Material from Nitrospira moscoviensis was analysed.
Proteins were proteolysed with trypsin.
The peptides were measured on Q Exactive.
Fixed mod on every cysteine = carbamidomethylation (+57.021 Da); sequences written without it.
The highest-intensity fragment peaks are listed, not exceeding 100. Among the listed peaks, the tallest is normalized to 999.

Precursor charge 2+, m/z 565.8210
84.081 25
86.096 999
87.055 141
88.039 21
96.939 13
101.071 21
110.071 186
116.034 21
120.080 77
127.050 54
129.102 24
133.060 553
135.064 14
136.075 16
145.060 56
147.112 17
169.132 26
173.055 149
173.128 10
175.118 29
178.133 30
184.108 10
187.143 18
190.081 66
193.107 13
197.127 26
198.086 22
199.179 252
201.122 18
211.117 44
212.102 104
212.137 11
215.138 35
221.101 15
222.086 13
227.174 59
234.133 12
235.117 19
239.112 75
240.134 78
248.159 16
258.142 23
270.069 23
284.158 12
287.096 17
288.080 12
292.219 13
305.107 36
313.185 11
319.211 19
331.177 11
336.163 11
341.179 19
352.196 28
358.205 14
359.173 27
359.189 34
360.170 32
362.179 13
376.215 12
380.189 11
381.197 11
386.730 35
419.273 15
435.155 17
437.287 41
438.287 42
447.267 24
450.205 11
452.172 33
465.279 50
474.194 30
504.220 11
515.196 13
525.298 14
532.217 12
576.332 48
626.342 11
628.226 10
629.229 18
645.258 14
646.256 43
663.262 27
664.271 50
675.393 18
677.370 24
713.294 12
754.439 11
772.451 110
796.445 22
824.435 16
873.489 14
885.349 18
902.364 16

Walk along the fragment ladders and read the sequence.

Precursor m/z 565.8210, charge 2+, neutral mass 1129.627 Da.

Series: y; read from: C-terminus; start: water plus a proton (19.018):
y1 147.112: +128.094 = K
y2 248.159: +101.047 = T
y3 376.215: +128.056 = Q
y5 576.332: +200.117 = possibly L/I + S, or T + V (order not shown)
y6 675.393: +99.061 = V
y7 772.451: +97.058 = P
y8 873.489: +101.038 = T
The gap from the last y ion to the whole peptide (MH+) is 257.15, which corresponds to possibly E + K, or R + T (order not shown)

b ions, from the N-terminus, starting at a proton (1.007):
b2 145.060: +144.053 = possibly G + S (order not shown)
b3 258.142: +113.082 = L/I
b4 359.189: +101.047 = T

Partial sequence: <gap 144.053>LTPV<gap 200.117>QTK. L = Leu or Ile.

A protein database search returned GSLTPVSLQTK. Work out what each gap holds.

144.053 = GS (calculated 144.053)
200.117 = SL (calculated 200.116)
The peptide's calculated mass is 1129.634 Da.

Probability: 99%
Fragment ions:
mz,ion
84.081,imm. K-NH3
86.096,imm. L/I
101.071,imm. Q
127.050,b2-H2O
129.102,y1-H2O
145.060,b2
147.112,y1
240.134,b3-H2O
248.159,y2
258.142,b3
284.158,internal PVS
341.179,b4-H2O
358.205,y3-H2O
359.189,b4
376.215,y3
386.730,y7++
525.298,internal PVSLQ
576.332,y5
626.342,internal PVSLQT
675.393,y6
754.439,y7-H2O
772.451,y7
873.489,y8